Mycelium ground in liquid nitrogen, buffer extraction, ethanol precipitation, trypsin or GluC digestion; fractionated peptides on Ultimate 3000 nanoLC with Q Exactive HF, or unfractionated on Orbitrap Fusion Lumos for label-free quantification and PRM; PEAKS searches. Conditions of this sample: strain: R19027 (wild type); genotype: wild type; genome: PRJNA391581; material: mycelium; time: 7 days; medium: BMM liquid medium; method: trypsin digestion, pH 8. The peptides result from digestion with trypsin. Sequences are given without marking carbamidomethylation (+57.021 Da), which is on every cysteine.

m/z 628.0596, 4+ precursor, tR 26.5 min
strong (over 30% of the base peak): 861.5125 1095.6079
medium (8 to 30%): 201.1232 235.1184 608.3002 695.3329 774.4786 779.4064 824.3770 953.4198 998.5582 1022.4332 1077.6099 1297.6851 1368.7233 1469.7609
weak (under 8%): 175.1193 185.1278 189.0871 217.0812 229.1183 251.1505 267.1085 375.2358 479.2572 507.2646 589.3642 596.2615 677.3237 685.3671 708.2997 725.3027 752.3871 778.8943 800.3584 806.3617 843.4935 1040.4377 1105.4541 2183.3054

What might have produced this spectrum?
1. DILHESEESTASDPHSGKTIVTR	secure

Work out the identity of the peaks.
175.12 is y1 | 189.09 is internal ST | 201.12 is a2 | 217.08 is internal ES | 229.12 is b2 | 235.12 is internal PH | 251.15 is internal LH | 267.11 is internal HE | 375.24 is y3 | 479.26 is b4 | 507.26 is internal PHSGK | 589.36 is y5 | 608.30 is b5 | 677.32 is b6-H2O | 695.33 is b6 | 774.48 is y7 | 778.89 is y15(2+) | 806.36 is b7-H2O | 824.38 is b7 | 843.49 is y8-H2O | 861.51 is y8 | 953.42 is b8 | 998.56 is y9 | 1022.43 is b9-H2O | 1040.44 is b9 | 1077.61 is y10-H2O | 1095.61 is y10 | 1297.69 is y12 | 1368.72 is y13 | 1469.76 is y14

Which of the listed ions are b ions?
b2, b4, b5, b6, b7, b8 and b9.

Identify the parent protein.
SH3 domain-containing protein (SMACR_07376, A0A8S8ZRZ9), residues 954 to 976.

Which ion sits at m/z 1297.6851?
m/z 1297.6851 is assigned as y12, that is, the last 12 residues (SDPHSGKTIVTR), charge 1+.

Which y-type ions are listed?
y1, y3, y5, y7, y8, y9, y10, y12, y13, y14 and y15.